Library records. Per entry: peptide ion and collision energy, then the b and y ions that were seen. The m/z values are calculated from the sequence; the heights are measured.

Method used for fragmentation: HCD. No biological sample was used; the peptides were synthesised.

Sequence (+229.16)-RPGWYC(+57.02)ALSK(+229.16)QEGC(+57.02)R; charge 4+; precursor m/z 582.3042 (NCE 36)
175.119 (57) y1
386.271 (14) b1
392.171 (57) y3
503.769 (14) y6^2
521.214 (14) y4
525.263 (29) b6^2
547.285 (86) y7^2
559.982 (29) b10^3
560.782 (57) b7^2
602.668 (29) b11^3
603.827 (71) y8^2
617.324 (29) b8^2
639.345 (86) y9^2
645.682 (57) b12^3
649.272 (14) y5
664.689 (29) b13^3
718.033 (43) b14^3
719.361 (100) y10^2
800.892 (29) y11^2

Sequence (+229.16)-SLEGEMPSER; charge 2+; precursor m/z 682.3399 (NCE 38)
175.119 (92) y1
304.162 (4) y2
317.202 (37) b1
430.286 (20) b2
488.246 (26) y4
559.329 (28) b3
616.350 (25) b4
619.287 (46) y5
745.393 (100) b5
805.351 (33) y7
876.433 (45) b6
934.393 (13) y8
1047.478 (16) y9
1060.518 (5) b8
1189.561 (14) b9

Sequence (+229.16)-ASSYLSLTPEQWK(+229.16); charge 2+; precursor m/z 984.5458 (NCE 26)
301.207 (17) b1
376.276 (33) y1
388.239 (11) b2
475.271 (16) b3
562.355 (22) y2
638.335 (26) b4
690.414 (22) y3
751.419 (46) b5
819.456 (2) y4
838.451 (26) b6
916.509 (100) y5
951.535 (41) b7
1017.557 (46) y6
1052.583 (75) b8
1130.641 (13) y7
1217.673 (24) y8
1278.678 (7) b10
1330.757 (10) y9
1406.736 (4) b11
1667.884 (3) y12

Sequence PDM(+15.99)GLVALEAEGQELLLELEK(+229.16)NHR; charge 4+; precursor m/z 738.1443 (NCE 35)
175.119 (35) y1
213.087 (6) b2
312.178 (8) y2
360.122 (15) b3
392.243 (6) y4^2
417.144 (11) b4
426.221 (8) y3
456.764 (8) y5^2
513.306 (20) y6^2
530.228 (33) b5
577.828 (26) y7^2
603.346 (6) y13^3
629.296 (56) b6
634.370 (62) y8^2
690.912 (68) y9^2
700.333 (89) b7
747.454 (68) y10^2
783.479 (9) y4
811.975 (62) y11^2
813.417 (29) b8
876.004 (24) y12^2
904.515 (100) y13^2
942.460 (26) b9
969.036 (41) y14^2
1004.555 (44) y15^2
1013.497 (6) b10
1069.076 (21) y16^2
1154.648 (14) y7
1161.137 (6) y18^2
1267.732 (15) y8
1380.816 (8) y9

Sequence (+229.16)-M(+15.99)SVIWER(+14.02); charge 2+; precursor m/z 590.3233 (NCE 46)
189.135 (100) y1
318.177 (6) y2
377.206 (3) b1
464.238 (7) b2
504.257 (6) y3
563.306 (8) b3
617.341 (5) y4
676.390 (3) b4
716.409 (27) y5
803.441 (18) y6

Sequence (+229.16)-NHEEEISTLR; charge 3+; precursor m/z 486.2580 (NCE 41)
175.119 (46) y1
241.140 (42) b2^2
288.203 (8) y2
305.661 (39) b3^2
344.213 (100) b1
370.182 (28) b4^2
389.251 (9) y3
434.704 (14) b5^2
476.283 (50) y4
481.272 (75) b2
589.367 (28) y5
610.315 (12) b3
718.409 (17) y6
739.357 (8) b4
847.452 (13) y7
868.400 (6) b5
976.495 (3) y8

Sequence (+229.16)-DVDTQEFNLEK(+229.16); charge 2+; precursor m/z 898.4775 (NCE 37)
345.197 (67) b1
376.276 (66) y1
444.266 (22) b2
505.318 (34) y2
559.292 (100) b3
618.402 (22) y3
660.340 (19) b4
732.445 (24) y4
788.399 (25) b5
879.514 (27) y5
917.441 (39) b6
1008.556 (16) y6
1064.510 (17) b7
1136.615 (7) y7
1178.553 (23) b8
1237.663 (21) y8
1291.637 (9) b9
1352.690 (9) y9
1420.679 (9) b10
1451.758 (6) y10

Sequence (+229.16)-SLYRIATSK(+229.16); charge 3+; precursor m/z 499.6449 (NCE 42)
317.202 (40) b1
318.200 (5) y4^2
375.229 (43) b4^2
376.276 (46) y1
430.286 (100) b2
463.308 (76) y2
467.290 (6) b6^2
534.324 (8) y7^2
561.329 (9) b8^2
564.355 (70) y3
590.866 (7) y8^2
593.350 (44) b3
635.393 (83) y4
748.477 (32) y5

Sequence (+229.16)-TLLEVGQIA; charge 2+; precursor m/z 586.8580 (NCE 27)
203.139 (33) y2
331.198 (2) y3
388.219 (2) y4
444.302 (3) b2
487.287 (2) y5
557.386 (10) b3
686.429 (73) b4
785.497 (40) b5
842.518 (19) b6
970.577 (100) b7

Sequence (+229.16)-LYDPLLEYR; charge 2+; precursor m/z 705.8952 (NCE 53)
175.119 (85) y1
338.182 (73) y2
343.254 (67) b1
467.225 (6) y3
506.318 (28) b2
580.309 (3) y4
621.345 (100) b3
718.397 (11) b4
790.446 (25) y6
831.481 (5) b5

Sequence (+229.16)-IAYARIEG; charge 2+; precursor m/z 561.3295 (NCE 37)
205.082 (5) y2
318.166 (4) y3
343.254 (35) b1
402.750 (60) b5^2
414.291 (42) b2
459.292 (3) b6^2
474.267 (5) y4
523.813 (31) b7^2
545.304 (10) y5
577.355 (79) b3
648.392 (36) b4
708.367 (22) y6
779.405 (100) y7